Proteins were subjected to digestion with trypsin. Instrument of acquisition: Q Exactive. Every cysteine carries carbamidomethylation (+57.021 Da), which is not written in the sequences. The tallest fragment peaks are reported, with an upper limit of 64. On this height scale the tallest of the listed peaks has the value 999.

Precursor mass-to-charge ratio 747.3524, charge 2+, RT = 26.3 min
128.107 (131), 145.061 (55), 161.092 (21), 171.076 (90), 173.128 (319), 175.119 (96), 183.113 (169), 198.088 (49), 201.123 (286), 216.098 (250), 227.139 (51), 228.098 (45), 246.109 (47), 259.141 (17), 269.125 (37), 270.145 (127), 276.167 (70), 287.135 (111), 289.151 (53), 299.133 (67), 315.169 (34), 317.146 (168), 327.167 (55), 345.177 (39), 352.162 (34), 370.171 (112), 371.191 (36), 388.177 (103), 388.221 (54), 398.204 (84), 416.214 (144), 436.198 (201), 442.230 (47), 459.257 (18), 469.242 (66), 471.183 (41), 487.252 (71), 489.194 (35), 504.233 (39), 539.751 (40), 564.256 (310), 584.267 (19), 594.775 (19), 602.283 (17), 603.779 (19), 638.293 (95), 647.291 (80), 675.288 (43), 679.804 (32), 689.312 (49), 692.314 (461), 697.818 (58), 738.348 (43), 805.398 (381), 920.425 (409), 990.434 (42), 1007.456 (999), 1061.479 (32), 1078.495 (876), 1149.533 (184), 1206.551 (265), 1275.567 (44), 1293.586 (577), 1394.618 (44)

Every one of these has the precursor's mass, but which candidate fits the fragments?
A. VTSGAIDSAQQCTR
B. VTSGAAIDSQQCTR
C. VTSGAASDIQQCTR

(C)
Matched b and y ions stand at 17 for A, 20 for B and 22 for C.

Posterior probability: 99%
Assigned peaks: 175.12 [y1], 276.17 [y2], 436.20 [y3], 564.26 [y4], 692.31 [y5], 805.40 [y6], 920.43 [y7], 1007.46 [y8], 504.23 [y8²⁺], 1078.50 [y9], 539.75 [y9²⁺], 1149.53 [y10], 1206.55 [y11], 603.78 [y11²⁺], 1293.59 [y12], 647.29 [y12²⁺], 697.82 [y13²⁺], 201.12 [b2], 345.18 [b4], 416.21 [b5], 487.25 [b6], 689.31 [b8], 259.14 [y2-NH3], 675.29 [y5-NH3], 990.43 [y8-NH3], 594.78 [y11-H2O²⁺], 1275.57 [y12-H2O], 638.29 [y12-H2O²⁺], 183.11 [b2-H2O], 270.15 [b3-H2O], 327.17 [b4-H2O], 398.20 [b5-H2O], 469.24 [b6-H2O], 173.13 [a2], 388.22 [a5], 459.26 [a6], 738.35 [p-H2O²⁺], 145.06 [internal-SG], 198.09 [internal-SGA-H2O], 216.10 [internal-SGA], 228.10 [internal-TSG-H2O], 246.11 [internal-TSG], 287.14 [internal-SGAA], 317.15 [internal-TSGA]